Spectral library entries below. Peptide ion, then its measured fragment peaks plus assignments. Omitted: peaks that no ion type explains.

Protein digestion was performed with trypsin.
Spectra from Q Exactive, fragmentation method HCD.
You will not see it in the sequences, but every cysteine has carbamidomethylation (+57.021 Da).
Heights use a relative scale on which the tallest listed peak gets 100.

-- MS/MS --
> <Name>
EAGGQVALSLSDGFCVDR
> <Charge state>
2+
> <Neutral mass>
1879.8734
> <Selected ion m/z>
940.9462
    Peak m/z       Height   assignment
     143.117           10   int(VA-CO)
     171.112            9      int(VA)
     173.128            4   int(LS-CO)
     175.118           38           y1
     183.113            4  int(LS-H2O)
     186.087           10      int(GQ)
     200.139            7   int(QV-CO)
     201.122           11      int(LS)
     228.134            7      int(QV)
     243.108           20     int(GGQ)
     258.107           13           b3
     285.154            4     int(GQV)
     290.145            9           y2
     297.119            9       b4-H2O
     314.144           14    int(AGGQ)
     425.175           31       b5-H2O
     443.186           18           b5
     514.261           10           a6
     524.246           30       b6-H2O
     542.255           22           b6
     549.238           14           y4
     578.250            4        y10^2
     595.279           23       b7-H2O
     613.291           14           b7
     709.349            9       b8-NH3
     726.376           13           b8
     753.330           34           y6
     795.396            9       b9-H2O
     813.404            9           b9
     868.352           15           y7
     931.934            8 precursor-H2O^2
     955.388           54           y8
    1068.469           35           y9
    1155.504          100          y10
    1268.586           55          y11
    1339.625           76          y12
    1438.691           28          y13
Probability correct: 99%